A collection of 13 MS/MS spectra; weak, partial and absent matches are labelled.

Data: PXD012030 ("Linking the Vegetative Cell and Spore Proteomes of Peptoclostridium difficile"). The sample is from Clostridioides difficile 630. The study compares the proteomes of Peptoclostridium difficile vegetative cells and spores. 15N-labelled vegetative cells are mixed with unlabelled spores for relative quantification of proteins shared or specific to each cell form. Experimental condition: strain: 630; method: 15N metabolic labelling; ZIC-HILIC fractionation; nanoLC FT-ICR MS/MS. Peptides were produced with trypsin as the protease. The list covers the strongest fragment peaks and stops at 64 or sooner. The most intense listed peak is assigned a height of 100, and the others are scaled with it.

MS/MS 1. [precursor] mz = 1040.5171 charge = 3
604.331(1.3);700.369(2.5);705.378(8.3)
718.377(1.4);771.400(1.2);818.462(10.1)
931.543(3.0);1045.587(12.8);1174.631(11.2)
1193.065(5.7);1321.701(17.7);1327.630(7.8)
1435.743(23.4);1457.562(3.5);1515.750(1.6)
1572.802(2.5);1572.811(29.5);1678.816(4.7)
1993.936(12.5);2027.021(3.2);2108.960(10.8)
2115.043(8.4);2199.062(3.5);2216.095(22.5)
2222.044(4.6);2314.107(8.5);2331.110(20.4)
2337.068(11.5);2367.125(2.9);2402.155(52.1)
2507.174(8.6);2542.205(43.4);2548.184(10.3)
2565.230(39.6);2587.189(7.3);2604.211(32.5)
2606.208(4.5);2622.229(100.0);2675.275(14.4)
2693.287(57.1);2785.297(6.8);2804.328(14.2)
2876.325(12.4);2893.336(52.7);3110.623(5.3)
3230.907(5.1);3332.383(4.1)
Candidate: IIAEAGYADTSNNNIHNFENILTQELSK
Certainty: 99%
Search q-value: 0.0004
Protein match: V-type ATP synthase subunit C (atpC, Q184E5)
Measured neutral mass: 3118.529 Da
Residues the ladder does not order: A3-E4, S11-I15, Q24-K28
Peak assignments: y5 604.331, b7-H2O 700.369, y6 705.378, b7 718.377, b8-H2O 771.400, y7 818.462, y8 931.543, y9 1045.587, y10 1174.631, y21-NH3++ 1193.065, y11 1321.701, y12 1435.743, y13 1572.802, y18 2115.043, y19-NH3 2199.062, y19 2216.095, y20-NH3 2314.107, y20 2331.110, y21 2402.155, y22-NH3 2548.184, y22 2565.230, y23-H2O 2604.211, y23 2622.229, y24-H2O 2675.275, y24 2693.287, y25-H2O 2804.328, y26-NH3 2876.325, y26 2893.336

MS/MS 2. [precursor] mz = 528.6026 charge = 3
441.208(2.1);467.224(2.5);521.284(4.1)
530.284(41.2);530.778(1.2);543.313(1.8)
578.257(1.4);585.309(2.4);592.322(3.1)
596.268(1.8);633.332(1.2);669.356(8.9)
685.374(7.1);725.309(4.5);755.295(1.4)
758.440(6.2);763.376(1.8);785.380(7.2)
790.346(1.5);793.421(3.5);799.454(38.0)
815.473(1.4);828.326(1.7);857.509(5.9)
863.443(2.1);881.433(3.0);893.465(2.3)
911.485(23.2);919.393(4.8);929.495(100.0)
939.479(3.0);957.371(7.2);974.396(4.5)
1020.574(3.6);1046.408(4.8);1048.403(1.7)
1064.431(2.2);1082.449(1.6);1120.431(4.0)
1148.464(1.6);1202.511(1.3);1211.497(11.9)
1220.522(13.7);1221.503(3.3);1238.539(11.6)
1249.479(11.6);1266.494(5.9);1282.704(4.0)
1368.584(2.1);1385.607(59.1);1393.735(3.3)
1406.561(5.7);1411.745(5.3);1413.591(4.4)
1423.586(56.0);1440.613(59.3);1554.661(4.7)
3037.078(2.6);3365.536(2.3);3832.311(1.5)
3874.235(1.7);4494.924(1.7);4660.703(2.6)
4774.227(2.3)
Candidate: GDEVYYVSKPLADK
Certainty: 90%
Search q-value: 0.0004
Protein match: Isoleucine--tRNA ligase (ileS, Q182V2)
Measured neutral mass: 1582.786 Da
Residues the ladder does not order: G1-D2, S8-K9, P10-K14
Peak assignments: y5 543.313, y10++ 592.322, y7 758.440, y8 857.509, y9 1020.574, y11 1282.704, y12-H2O 1393.735, y12 1411.745

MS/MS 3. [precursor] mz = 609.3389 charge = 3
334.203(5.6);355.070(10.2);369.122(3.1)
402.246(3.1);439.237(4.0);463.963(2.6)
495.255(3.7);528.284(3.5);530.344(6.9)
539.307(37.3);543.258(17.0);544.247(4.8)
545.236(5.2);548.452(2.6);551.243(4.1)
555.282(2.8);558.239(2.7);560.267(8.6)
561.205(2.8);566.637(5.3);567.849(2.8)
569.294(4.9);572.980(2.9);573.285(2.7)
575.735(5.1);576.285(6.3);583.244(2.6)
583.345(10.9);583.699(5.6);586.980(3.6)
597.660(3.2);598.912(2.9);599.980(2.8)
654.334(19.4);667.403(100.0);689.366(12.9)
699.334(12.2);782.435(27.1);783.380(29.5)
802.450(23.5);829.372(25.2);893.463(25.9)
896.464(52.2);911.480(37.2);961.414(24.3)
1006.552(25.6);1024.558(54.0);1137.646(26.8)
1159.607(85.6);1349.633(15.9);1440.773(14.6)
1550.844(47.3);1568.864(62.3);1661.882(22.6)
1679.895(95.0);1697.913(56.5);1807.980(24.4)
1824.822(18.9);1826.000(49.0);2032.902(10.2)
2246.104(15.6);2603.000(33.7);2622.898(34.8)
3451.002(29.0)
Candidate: KEFGNLLLEDHNIRK
Certainty: 99%
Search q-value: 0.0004
Protein match: Small ribosomal subunit protein uS3 (rpsC, Q18CG5)
Measured neutral mass: 1824.995 Da
Residues the ladder does not order: F3-N5, N12-R14
Peak assignments: y5++ 334.203, y4 530.344, y14+++ 566.637, b5 576.285, y5 667.403, b6 689.366, y6 782.435, b7 802.450, y7-H2O 893.463, y7 911.480, y8-H2O 1006.552, y8 1024.558, y9 1137.646, b10 1159.607, y13-H2O 1550.844, y13 1568.864, b14-H2O 1661.882, b14 1679.895, y14 1697.913, precursor 1826.000

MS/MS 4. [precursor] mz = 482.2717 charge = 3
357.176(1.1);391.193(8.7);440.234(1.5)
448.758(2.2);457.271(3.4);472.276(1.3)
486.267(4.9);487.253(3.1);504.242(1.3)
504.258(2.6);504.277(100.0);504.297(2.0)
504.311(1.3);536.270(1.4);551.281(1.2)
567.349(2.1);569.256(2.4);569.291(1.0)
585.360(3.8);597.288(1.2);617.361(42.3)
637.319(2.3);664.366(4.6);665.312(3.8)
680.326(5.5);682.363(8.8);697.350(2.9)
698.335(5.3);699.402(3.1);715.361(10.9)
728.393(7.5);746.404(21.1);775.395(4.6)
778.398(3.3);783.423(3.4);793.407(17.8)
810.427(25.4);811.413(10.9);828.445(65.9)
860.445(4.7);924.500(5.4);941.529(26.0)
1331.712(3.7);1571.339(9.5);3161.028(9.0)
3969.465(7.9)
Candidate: IKETLNEILSER
Certainty: 99%
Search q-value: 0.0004
Protein match: ATP-dependent Clp protease proteolytic subunit (clpP1, Q180F0)
Measured neutral mass: 1443.793 Da
Residues the ladder does not order: K2-T4, S10-R12
Peak assignments: internal LNE 357.176, y3 391.193, b4 472.276, y4-H2O 486.267, y4-NH3 487.253, y4 504.277, b5-H2O 567.349, b5 585.360, y5 617.361, b6 699.402, y6-H2O 728.393, y6 746.404, b7-H2O 810.427, b7-NH3 811.413, b7 828.445, y7 860.445, b8-NH3 924.500, b8 941.529, y11 1331.712

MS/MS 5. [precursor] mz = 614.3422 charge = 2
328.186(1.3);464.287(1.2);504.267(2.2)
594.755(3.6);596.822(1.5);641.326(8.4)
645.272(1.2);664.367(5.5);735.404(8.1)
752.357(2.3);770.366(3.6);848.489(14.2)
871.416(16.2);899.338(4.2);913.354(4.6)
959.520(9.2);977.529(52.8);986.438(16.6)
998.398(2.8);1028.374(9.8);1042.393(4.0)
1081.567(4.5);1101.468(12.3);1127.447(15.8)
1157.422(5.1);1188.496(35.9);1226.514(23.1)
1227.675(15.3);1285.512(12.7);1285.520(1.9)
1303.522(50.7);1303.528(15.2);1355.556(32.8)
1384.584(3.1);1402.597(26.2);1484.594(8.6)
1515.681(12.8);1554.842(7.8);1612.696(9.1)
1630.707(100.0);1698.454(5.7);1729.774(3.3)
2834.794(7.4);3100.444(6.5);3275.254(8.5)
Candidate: LHELAAEGFIK
Certainty: 99%
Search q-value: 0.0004
Protein match: Proline reductase (Selenocysteine) (prdB, Q17ZY6)
Measured neutral mass: 1226.670 Da
Residues the ladder does not order: L1-H2, A6-E7, G8-I10
Peak assignments: y4 464.287, y6 664.367, y7 735.404, y8 848.489, y9-H2O 959.520, y9 977.529, b10 1081.567, precursor 1227.675

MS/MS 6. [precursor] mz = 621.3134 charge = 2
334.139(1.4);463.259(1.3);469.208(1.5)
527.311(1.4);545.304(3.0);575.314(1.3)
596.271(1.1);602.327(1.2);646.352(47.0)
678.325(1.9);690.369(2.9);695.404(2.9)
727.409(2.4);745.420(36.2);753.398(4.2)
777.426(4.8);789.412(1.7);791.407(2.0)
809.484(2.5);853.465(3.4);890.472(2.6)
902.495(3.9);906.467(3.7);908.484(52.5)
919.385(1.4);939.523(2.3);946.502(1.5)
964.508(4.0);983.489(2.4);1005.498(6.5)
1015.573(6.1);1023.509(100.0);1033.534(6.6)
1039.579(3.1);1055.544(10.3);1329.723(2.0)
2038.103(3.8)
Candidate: AFDYVTQEIR
Certainty: 99%
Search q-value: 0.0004
Protein match: D-proline reductase proprotein prdA (prdA, Q17ZY9)
Measured neutral mass: 1240.612 Da
Residues the ladder does not order: A1-F2, Q7-R10
Peak assignments: b3 334.139, y4 545.304, b5 596.271, y5 646.352, y6-H2O 727.409, y6 745.420, y7-H2O 890.472, y7 908.484, y8-H2O 1005.498, y8 1023.509

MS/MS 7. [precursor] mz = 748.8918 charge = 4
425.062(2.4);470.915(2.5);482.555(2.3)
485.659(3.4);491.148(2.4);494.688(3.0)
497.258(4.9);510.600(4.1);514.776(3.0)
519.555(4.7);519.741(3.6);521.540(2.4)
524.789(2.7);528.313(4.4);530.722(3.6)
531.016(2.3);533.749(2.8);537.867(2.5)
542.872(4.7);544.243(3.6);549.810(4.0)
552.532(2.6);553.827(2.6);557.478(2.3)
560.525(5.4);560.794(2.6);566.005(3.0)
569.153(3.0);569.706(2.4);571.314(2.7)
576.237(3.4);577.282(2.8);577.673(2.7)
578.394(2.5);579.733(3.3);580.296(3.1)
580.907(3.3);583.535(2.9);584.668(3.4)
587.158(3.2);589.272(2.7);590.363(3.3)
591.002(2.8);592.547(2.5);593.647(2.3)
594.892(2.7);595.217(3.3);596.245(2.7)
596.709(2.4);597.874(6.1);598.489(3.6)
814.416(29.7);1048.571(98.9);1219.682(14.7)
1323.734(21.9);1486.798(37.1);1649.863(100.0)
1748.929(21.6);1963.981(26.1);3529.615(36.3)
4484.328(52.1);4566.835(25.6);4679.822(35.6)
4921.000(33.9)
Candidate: IPVFAGNDITSEVYYFKPNQVLNAHR
Certainty: 90%
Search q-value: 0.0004
Protein match: Cupin type-2 domain-containing protein (CD630_18800, Q187J3)
Measured neutral mass: 2991.538 Da
Residues the ladder does not order: I1-D8, I9-E12, F16-K17, P18-L22, N23-R26
Peak assignments: y4 497.258, y9++ 524.789, b8 814.416, y9 1048.571, y11 1323.734, y12 1486.798, y13 1649.863, y14 1748.929

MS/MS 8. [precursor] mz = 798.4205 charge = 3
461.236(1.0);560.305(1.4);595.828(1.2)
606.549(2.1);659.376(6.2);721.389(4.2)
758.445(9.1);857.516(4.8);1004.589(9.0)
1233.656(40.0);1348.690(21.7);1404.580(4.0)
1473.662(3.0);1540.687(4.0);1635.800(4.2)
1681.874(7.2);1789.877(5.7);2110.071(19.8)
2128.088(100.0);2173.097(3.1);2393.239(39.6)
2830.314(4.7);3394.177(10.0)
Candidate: HKPTFTPHVDGGDFVVVVNAEK
Certainty: 90%
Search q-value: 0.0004
Protein match: Large ribosomal subunit protein uL13 (rplM, Q18CJ1)
Measured neutral mass: 2392.240 Da
Residues the ladder does not order: H1-K2, P3-T6, P7-V9, G11-D13, N19-K22
Peak assignments: y4 461.236, y5 560.305, y6 659.376, y7 758.445, y8 857.516, y9 1004.589, y12 1233.656, y13 1348.690, b15 1635.800, y16 1681.874, y20-H2O 2110.071, y20 2128.088, precursor 2393.239

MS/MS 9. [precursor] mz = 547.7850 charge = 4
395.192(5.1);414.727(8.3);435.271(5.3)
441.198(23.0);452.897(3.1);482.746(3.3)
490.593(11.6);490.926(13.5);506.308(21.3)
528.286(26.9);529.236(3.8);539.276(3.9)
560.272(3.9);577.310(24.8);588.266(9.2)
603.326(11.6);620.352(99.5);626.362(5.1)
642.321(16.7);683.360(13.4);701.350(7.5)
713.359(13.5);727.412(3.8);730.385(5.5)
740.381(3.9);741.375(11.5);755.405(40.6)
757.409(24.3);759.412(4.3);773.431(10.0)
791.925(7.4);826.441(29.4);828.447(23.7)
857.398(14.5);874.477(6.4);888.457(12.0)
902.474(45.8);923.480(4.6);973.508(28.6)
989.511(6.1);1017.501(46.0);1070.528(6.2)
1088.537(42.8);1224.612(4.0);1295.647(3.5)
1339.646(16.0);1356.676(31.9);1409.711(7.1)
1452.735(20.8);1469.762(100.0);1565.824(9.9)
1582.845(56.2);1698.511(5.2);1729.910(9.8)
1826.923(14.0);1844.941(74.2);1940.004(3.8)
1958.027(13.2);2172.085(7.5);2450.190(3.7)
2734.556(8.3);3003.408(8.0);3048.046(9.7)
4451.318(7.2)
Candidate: ETIDFLLNREEAHNALFR
Certainty: 99%
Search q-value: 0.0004
Protein match: Spore coat protein-manganese catalase (cotG, Q186C1)
Measured neutral mass: 2187.111 Da
Residues the ladder does not order: E1-T2, N8-E11, L16-R18
Peak assignments: y7++ 414.727, y3 435.271, b4-H2O 441.198, y11+++ 452.897, y12+++ 490.593, y12+++ iso1 490.926, y4 506.308, y13+++ 528.286, internal NREE 529.236, y14+++ 577.310, b5-H2O 588.266, y5-NH3 603.326, y5 620.352, b6-H2O 701.350, y6-NH3 740.381, y6 757.409, y13++ 791.925, y7 828.447, y10-H2O 1224.612, y11-NH3 1339.646, y11 1356.676, y12-NH3 1452.735, y12 1469.762, y13-NH3 1565.824, y13 1582.845, y14 1729.910, y15-H2O 1826.923, y15 1844.941, y16-H2O 1940.004, y16 1958.027

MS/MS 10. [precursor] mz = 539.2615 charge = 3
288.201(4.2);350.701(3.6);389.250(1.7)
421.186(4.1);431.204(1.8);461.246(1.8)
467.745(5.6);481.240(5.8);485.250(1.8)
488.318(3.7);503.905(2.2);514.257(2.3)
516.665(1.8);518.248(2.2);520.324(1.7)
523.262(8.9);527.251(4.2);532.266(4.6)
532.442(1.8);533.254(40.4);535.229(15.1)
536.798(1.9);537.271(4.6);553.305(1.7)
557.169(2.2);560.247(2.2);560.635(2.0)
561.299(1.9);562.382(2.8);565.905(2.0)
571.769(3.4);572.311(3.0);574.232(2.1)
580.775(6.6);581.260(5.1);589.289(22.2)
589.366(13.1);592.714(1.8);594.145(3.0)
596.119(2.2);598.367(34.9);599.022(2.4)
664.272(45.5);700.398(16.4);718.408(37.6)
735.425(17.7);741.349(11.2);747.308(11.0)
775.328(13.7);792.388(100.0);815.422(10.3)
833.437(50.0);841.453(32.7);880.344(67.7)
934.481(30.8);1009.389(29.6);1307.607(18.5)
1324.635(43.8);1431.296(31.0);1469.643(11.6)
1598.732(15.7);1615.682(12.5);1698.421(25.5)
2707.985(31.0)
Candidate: QYFNETDETVNKK
Certainty: 99%
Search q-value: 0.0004
Protein match: Triosephosphate isomerase (tpi, Q181T6)
Measured neutral mass: 1614.763 Da
Residues the ladder does not order: Q1-Y2, N11-K12
Peak assignments: y6-H2O++ 350.701, y3 389.250, b3-H2O 421.186, y8++ 467.745, y4 488.318, y9-H2O++ 523.262, y9++ 532.266, precursor-H2O+++ 533.254, b4-H2O 535.229, y10-NH3++ 580.775, y10++ 589.289, y5 589.366, b5-H2O 664.272, y6-H2O 700.398, y6 718.408, y7-H2O 815.422, y7 833.437, b7-H2O 880.344, y8 934.481, b8-H2O 1009.389, y11-NH3 1307.607, y11 1324.635, b12 1469.643

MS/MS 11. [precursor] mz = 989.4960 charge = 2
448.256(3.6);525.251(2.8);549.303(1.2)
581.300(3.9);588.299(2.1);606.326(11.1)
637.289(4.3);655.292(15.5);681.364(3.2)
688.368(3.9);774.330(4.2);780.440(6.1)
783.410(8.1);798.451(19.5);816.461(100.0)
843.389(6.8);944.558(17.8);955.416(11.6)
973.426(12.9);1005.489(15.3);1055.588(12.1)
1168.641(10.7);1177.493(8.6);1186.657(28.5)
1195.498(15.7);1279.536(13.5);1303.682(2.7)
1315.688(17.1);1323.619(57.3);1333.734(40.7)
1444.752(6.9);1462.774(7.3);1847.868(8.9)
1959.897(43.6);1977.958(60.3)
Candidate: DIATDEFNQKPIGTGPFK
Certainty: 90%
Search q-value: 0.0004
Protein match: ABC-type transport system, oligopeptide-family extracellular solute-binding protein (oppA, Q18A51)
Measured neutral mass: 1976.977 Da
Residues the ladder does not order: D1-D5, N8-Q9, P11-I12, G15-K18
Peak assignments: y4 448.256, y5 549.303, y6 606.326, b7-H2O 774.330, y8-H2O 798.451, y8 816.461, y9 944.558, y10-NH3 1055.588, y11-H2O 1168.641, y11 1186.657, y12 1333.734, y13-H2O 1444.752, y13 1462.774

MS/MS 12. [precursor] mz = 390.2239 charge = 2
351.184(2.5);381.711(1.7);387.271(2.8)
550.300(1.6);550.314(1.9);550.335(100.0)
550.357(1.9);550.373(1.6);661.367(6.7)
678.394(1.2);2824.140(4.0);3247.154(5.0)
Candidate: AGTVYIR
Certainty: 50%
Measured neutral mass: 778.433 Da
Peak assignments: precursor-NH3++ 381.711, y4 550.335

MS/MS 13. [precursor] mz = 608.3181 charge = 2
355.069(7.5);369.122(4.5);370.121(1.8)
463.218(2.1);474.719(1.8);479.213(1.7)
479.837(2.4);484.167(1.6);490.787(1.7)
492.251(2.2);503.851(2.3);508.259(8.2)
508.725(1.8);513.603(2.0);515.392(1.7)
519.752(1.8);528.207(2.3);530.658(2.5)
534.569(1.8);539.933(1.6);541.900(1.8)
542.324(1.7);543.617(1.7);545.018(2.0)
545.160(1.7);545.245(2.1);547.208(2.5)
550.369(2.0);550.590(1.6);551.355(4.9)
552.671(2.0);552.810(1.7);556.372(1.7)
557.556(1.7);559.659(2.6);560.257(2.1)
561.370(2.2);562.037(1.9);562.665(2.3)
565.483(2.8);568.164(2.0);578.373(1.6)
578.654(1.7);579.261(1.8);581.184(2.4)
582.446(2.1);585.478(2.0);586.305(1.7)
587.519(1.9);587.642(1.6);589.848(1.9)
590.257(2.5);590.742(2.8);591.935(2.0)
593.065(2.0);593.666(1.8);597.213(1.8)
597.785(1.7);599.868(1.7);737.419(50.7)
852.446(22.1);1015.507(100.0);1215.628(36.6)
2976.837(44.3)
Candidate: SLYDGEYLKK
Certainty: 90%
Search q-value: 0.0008
Protein match: Coenzyme A disulfide reductase (CD630_25400, Q182M6)
Measured neutral mass: 1214.622 Da
Residues the ladder does not order: S1-L2, G5-E6, Y7-K10
Peak assignments: internal GEYL 463.218, b4 479.213, y8++ 508.259, y4 551.355, y6 737.419, y7 852.446, y8 1015.507, precursor 1215.628